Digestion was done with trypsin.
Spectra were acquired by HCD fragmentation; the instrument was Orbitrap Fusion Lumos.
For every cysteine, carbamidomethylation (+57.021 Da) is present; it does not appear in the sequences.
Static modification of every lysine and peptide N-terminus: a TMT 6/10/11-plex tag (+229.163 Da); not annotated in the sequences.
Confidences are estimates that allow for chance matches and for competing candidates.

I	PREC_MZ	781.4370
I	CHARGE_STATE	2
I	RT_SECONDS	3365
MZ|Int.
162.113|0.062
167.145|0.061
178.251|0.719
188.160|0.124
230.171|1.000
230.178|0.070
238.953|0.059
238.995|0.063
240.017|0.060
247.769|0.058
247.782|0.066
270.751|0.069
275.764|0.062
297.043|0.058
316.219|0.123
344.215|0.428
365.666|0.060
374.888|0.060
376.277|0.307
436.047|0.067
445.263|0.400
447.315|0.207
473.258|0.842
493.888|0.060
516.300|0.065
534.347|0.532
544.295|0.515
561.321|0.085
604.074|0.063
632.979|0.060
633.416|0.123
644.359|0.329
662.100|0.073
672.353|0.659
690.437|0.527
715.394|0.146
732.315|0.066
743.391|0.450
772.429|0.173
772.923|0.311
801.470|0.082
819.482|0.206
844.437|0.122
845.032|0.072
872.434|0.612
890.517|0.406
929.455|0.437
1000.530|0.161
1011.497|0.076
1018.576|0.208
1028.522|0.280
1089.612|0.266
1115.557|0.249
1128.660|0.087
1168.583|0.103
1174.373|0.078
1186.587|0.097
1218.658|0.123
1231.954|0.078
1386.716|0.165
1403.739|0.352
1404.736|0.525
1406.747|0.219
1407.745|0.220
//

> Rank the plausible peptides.
NEAQAEGVSAK 0.99

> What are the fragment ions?
230.171 -> whole tag, 473.258 -> b2, 672.353 -> b4, 872.434 -> b6, 534.347 -> y3, 690.437 -> y5, 544.295 -> b3, 743.391 -> b5, 929.455 -> b7, 344.215 -> b1, 890.517 -> y7, 445.263 -> a2, 644.359 -> a4, 772.923 -> precursor-NH3++, 376.277 -> y1, 1028.522 -> b8, 1089.612 -> y9, 1115.557 -> b9, 1018.576 -> y8, 447.315 -> y2, 819.482 -> y6, 772.429 -> precursor-H2O++, 1000.530 -> a8, 715.394 -> a5, 1218.658 -> y10, 316.219 -> a1, 633.416 -> y4, 844.437 -> a6, 1168.583 -> b10-H2O, 1186.587 -> b10, 801.470 -> y6-H2O, 1011.497 -> b8-NH3, 516.300 -> a3

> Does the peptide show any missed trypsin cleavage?
It has none.

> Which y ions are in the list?
y1, y2, y3, y4, y5, y6, y7, y8, y9 and y10.

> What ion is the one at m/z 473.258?
At m/z 473.258: b2, corresponding to the first 2 residues (NE), charge 1+.